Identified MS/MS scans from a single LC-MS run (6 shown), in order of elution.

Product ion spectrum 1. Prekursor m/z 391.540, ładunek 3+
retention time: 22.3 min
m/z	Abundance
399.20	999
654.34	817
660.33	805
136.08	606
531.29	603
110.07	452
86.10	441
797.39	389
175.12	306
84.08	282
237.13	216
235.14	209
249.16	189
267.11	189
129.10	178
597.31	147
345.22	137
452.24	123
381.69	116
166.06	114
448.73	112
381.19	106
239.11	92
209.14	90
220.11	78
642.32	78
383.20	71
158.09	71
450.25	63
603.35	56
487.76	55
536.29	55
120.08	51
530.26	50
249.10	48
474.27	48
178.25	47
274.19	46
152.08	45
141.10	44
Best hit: LYVHEGEAVR - near certain
Mods: none | Calculated monoisotopic mass: 1171.5986 Da | Neutral mass: 1171.598 Da | Order not shown by the fragments: none
Identified fragments: 399.20 (y7++), 660.33 (y6), 136.08 (imm Y), 531.29 (y5), 110.07 (imm H), 86.10 (imm L/I), 797.39 (y7), 175.12 (y1), 237.13 (int(VH)), 249.16 (a2), 267.11 (int(HE)), 345.22 (y3), 448.73 (y8++), 239.11 (int(HE-CO)), 209.14 (int(VH-CO)), 642.32 (b5), 158.09 (y1-NH3), 530.26 (y9++), 249.10 (int(HE-H2O)), 474.27 (y4), 274.19 (y2)

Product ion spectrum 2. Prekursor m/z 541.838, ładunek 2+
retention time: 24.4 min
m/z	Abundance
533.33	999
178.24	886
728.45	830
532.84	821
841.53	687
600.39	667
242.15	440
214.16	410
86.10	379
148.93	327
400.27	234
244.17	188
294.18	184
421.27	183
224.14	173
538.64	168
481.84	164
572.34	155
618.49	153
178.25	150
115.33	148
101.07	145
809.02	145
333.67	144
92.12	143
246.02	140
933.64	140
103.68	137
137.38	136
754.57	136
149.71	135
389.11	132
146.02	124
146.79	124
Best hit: QLIQSIRPK - near certain
Mods: none | Calculated monoisotopic mass: 1081.6608 Da | Neutral mass: 1081.661 Da | Order not shown by the fragments: Q1-L2, S5-I6, P8-K9
Identified fragments: 533.33 (precursor-NH3++), 728.45 (y6), 532.84 (precursor-H2O++), 841.53 (y7), 600.39 (y5), 242.15 (b2), 214.16 (a2), 86.10 (imm L/I), 400.27 (y3), 244.17 (y2), 421.27 (y7++), 224.14 (b2-H2O), 101.07 (a1)

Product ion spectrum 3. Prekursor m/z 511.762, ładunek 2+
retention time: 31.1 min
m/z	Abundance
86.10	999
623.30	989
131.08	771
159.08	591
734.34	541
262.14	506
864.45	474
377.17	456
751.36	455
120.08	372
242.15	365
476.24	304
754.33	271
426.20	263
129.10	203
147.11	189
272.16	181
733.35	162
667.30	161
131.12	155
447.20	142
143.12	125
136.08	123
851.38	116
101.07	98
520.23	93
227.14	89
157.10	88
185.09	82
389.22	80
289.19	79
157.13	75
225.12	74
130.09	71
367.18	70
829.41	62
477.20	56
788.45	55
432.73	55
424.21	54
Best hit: SALQFVDDK - near certain
Mods: none | Calculated monoisotopic mass: 1021.5080 Da | Neutral mass: 1021.509 Da | Order not shown by the fragments: S1-A2
Identified fragments: 86.10 (imm L/I), 623.30 (y5), 131.08 (a2), 159.08 (b2), 734.34 (y6-NH3), 262.14 (y2), 864.45 (y7), 377.17 (y3), 751.36 (y6), 120.08 (imm F), 242.15 (int(LQ)), 476.24 (y4), 129.10 (y1-H2O), 147.11 (y1), 272.16 (b3), 733.35 (y6-H2O), 101.07 (imm Q), 389.22 (int(LQF)), 130.09 (y1-NH3), 367.18 (y6-H2O++), 477.20 (int(FVDD)), 432.73 (y7++), 424.21 (y7-NH3++)

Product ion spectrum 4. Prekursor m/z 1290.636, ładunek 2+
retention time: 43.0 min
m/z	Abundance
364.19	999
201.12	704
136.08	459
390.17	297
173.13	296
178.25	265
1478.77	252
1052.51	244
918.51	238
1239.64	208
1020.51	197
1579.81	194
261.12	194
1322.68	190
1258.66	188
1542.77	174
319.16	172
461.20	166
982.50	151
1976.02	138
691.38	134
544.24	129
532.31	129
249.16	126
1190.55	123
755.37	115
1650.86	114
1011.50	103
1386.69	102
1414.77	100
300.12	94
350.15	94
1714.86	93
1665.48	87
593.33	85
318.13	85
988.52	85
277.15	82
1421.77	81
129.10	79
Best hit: TVYLPYEATGVM[+15.9949]GSIGGIKEM[+15.9949]FKG - very likely
Mods: oxidation on M12 and oxidation on M21 | Calculated monoisotopic mass: 2579.2651 Da | Neutral mass: 2579.257 Da | Order not shown by the fragments: T1-V2, P5-E7, A8-T9, G10-V11, G13-I15, G16-I18, K19-G24
Identified fragments: 364.19 (b3), 201.12 (b2), 136.08 (imm Y), 390.17 (int(PYE)), 173.13 (a2), 1478.77 (y15-CH4SO), 1052.51 (y20++), 918.51 (y9-CH4SO), 1239.64 (y12), 1020.51 (b9-H2O), 1579.81 (y16-CH4SO), 261.12 (int(PY)), 1322.68 (y13-CH4SO), 1542.77 (y15), 461.20 (int(PYEA)), 982.50 (y9), 691.38 (y6-CH4SO), 249.16 (int(YL-CO)), 755.37 (y6), 1650.86 (y17-CH4SO), 1386.69 (y13), 1714.86 (y17), 277.15 (int(YL))

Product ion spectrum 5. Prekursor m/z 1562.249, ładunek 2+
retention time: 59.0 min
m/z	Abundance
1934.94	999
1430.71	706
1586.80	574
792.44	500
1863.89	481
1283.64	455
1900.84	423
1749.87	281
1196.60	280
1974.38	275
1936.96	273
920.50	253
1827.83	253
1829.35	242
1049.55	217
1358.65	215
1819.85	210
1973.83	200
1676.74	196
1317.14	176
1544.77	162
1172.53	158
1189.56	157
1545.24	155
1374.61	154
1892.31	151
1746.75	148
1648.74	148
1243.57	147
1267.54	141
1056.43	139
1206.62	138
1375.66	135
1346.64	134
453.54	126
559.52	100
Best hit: YNDIANGNDLVANYGVFSFEQPYFIPR - very likely
Mods: none | Calculated monoisotopic mass: 3122.4774 Da | Neutral mass: 3122.483 Da | Order not shown by the fragments: Y1-V11, G15-V16, P22-R27
Identified fragments: 1934.94 (y16), 1430.71 (y11), 1586.80 (y13), 792.44 (y6), 1863.89 (y15), 1283.64 (y10), 1749.87 (y14), 1196.60 (y9), 920.50 (y7), 1049.55 (y8), 1676.74 (b16-NH3), 1172.53 (b11-NH3), 1189.56 (b11), 1374.61 (b13), 1243.57 (b12-NH3)

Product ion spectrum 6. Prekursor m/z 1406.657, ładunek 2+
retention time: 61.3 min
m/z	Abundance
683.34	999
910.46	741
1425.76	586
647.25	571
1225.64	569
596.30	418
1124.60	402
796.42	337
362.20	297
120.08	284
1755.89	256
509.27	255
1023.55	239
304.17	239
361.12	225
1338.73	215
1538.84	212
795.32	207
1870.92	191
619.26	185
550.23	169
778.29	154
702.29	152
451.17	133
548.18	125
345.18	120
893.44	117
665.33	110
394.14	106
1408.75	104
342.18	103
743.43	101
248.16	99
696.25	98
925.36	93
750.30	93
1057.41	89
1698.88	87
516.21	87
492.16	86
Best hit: VGFMDNMFDGC[+57.0215]ISLTTLNISSFNTK - near certain
Mods: carbamidomethylation on C11 | Calculated monoisotopic mass: 2811.2918 Da | Neutral mass: 2811.299 Da | Order not shown by the fragments: V1-F3, M4-D5, N6-M7, T24-K25
Identified fragments: 683.34 (y6), 910.46 (y8), 1425.76 (y13), 647.25 (b6-NH3), 1225.64 (y11), 596.30 (y5), 1124.60 (y10), 796.42 (y7), 362.20 (y3), 120.08 (imm F), 1755.89 (y16), 509.27 (y4), 1023.55 (y9), 304.17 (b3), 361.12 (int(MDN)), 1338.73 (y12), 1538.84 (y14), 795.32 (b7), 1870.92 (y17), 550.23 (b5), 778.29 (b7-NH3), 451.17 (int(GFMD)), 345.18 (y3-NH3), 893.44 (y8-NH3), 665.33 (y6-H2O), 394.14 (int(FMD)), 1408.75 (y13-NH3), 248.16 (y2), 925.36 (b8-NH3), 1057.41 (b9), 1698.88 (y15), 492.16 (int(MDNM))

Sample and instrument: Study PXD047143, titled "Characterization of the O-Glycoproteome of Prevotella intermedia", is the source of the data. organism=Prevotella intermedia ATCC 25611 = DSM 20706. The sample: strain: ATCC 25611. Proteins were cut into peptides with trypsin. What were the spectra measured on? Orbitrap Fusion Lumos.